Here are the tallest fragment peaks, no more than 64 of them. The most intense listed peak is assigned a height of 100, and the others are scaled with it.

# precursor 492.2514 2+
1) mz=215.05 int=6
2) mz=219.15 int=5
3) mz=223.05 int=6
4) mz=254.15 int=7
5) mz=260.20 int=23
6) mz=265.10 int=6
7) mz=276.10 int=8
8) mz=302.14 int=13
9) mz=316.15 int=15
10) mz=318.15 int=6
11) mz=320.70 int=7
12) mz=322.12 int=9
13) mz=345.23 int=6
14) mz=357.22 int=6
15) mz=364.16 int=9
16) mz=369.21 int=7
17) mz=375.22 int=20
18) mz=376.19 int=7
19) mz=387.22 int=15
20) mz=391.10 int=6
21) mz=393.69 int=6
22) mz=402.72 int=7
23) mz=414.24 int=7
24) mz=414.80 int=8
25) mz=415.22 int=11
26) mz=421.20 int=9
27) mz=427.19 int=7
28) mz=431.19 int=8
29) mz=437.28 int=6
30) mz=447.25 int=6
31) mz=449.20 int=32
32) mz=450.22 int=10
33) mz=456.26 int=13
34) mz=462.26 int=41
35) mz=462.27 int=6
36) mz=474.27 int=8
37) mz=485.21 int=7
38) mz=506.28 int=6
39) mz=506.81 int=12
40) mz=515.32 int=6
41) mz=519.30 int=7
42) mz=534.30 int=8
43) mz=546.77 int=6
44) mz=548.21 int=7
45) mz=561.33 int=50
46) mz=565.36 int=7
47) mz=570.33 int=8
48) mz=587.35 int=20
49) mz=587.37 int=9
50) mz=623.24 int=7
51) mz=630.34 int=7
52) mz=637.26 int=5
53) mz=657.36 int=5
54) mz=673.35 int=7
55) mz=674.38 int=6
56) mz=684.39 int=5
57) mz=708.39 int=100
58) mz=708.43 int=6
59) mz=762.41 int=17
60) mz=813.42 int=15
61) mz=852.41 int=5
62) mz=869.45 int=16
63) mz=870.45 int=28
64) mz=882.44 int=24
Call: TC[Propionamide]FVSDLK (confidence 0.99)
Monoisotopic mass: 982.4794 Da; Error: +9.0 ppm; Share of listed intensity explained: 44%; Cleavages seen: 6 of 7; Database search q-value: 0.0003; Organism: Homo sapiens; Precursor neutral mass: 982.488 Da
Fragment matches:
708.39 y6
561.33 y5
462.26 y4
449.20 internal-FVSD
882.44 y7
260.20 y2
375.22 y3
316.15 internal-SDL
302.14 internal-VSD
415.22 internal-VSDL
276.10 b2
357.22 y3-H2O

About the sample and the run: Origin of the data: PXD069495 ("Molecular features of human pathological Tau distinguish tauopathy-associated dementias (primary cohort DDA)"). Source species: Homo sapiens. Sample details: material: cerebral cortex; clinical group: chronic traumatic encephalopathy; extract: sarkosyl-insoluble fraction. Proteins were cut into peptides with trypsin. MS used: timsTOF Pro.